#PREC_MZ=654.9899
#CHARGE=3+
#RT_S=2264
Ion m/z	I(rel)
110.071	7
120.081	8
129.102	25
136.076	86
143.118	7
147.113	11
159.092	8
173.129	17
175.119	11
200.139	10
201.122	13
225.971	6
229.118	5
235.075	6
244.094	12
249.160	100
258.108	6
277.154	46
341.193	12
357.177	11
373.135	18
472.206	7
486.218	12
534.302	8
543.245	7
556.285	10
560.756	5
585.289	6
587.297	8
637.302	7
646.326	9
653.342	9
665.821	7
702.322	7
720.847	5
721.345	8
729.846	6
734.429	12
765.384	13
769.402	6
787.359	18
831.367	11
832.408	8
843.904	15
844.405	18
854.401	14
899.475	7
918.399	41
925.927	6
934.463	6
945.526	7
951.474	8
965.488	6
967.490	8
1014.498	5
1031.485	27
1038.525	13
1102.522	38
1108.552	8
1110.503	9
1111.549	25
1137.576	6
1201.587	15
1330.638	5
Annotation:
y1 +K: 147.11
y2 +H[+57.0215]: 341.19
y4 +M[+15.9949]V: 587.30
y5 +D: 702.32
y6 +E: 831.37
y7 +S: 918.40
y8 +L: 1031.49
y9 +A: 1102.52
y10 +V: 1201.59
y11 +E: 1330.64
y11++: 665.82
y12++ +Q: 729.85
y13++ +D: 787.36
y14++ +L: 843.90
b2 +LY: 277.15
y1-H2O: 129.10
y7-CH4SO: 854.40
y8-CH4SO: 967.49
y9-CH4SO: 1038.53
y9-NH3++: 543.25
y12-H2O++: 720.85
b7-NH3: 844.41
a2: 249.16
internal LS-CO: 173.13
internal LS: 201.12
internal LD: 229.12
internal DQ: 244.09
internal QE: 258.11
internal LDQ: 357.18
internal DQE: 373.14
internal DQEV: 472.21
internal LDQE: 486.22
immonium H: 110.07
immonium Y: 136.08
y12-H2O++ iso1: 721.35
Best hit: LYLDQEVALSEDM[+15.9949]VH[+57.0215]K
Conf.: fairly high, 90%
Mods: oxidation on M13 and carbamidomethylation on H15
Precursor mass error: +3.8 ppm
Matched intensity: 73%
Bonds covered: 13 of 15
Residues whose order the peaks leave open: L1-Y2, M13-V14

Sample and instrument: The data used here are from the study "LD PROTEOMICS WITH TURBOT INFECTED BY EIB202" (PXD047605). The analysed material came from Scophthalmus maximus. Sample details: material: liver lipid droplets; time: 48 hours post-injection; treatment: PBS injection (control). Digestion enzyme: trypsin. Acquisition: HCD on Q Exactive HF.